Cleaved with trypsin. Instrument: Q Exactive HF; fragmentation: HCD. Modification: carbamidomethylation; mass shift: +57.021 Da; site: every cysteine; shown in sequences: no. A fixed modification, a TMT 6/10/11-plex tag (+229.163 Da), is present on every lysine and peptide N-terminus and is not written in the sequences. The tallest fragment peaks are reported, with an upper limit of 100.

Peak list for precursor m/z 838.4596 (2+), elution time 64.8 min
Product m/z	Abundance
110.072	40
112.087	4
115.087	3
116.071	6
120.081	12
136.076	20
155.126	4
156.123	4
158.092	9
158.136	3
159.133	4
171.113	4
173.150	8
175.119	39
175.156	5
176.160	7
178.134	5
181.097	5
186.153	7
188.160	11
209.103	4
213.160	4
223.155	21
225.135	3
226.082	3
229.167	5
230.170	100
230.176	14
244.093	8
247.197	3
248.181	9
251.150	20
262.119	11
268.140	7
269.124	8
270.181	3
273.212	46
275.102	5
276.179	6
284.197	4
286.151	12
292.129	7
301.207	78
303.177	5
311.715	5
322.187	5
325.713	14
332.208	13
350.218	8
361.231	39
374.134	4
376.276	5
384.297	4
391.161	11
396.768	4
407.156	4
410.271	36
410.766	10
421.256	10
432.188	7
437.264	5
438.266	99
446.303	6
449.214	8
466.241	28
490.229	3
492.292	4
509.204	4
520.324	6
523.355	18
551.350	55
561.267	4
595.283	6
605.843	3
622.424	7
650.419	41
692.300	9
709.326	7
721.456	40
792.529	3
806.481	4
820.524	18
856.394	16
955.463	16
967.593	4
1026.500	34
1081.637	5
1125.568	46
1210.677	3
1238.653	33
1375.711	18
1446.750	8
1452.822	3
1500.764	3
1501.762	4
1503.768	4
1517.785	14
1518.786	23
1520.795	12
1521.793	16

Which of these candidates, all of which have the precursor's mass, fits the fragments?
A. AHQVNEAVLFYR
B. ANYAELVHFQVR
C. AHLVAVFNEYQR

Best fit: C

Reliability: 0.99
Identified fragments: 175.119 (y1), 303.177 (y2), 466.241 (y3), 595.283 (y4), 709.326 (y5), 856.394 (y6), 955.463 (y7), 1026.500 (y8), 1125.568 (y9), 1238.653 (y10), 1375.711 (y11), 301.207 (b1), 438.266 (b2), 551.350 (b3), 650.419 (b4), 721.456 (b5), 820.524 (b6), 410.766 (b6++), 967.593 (b7), 1081.637 (b8), 1210.677 (b9), 605.843 (b9++), 158.092 (y1-NH3), 286.151 (y2-NH3), 449.214 (y3-NH3), 692.300 (y5-NH3), 273.212 (a1), 410.271 (a2), 523.355 (a3), 622.424 (a4), 792.529 (a6), 171.113 (int(VA)), 213.160 (int(LV)), 223.155 (int(HL-CO)), 226.082 (int(NE-H2O)), 244.093 (int(NE)), 251.150 (int(HL)), 262.119 (int(FN)), 270.181 (int(VAV)), 284.197 (int(LVA)), 292.129 (int(YQ)), 350.218 (int(HLV)), 391.161 (int(FNE)), 407.156 (int(NEY)), 421.256 (int(HLVA)), 490.229 (int(VFNE)), 110.072 (immonium H), 112.087 (immonium R-NH3), 120.081 (immonium F), 136.076 (immonium Y), 230.170 (intact tag)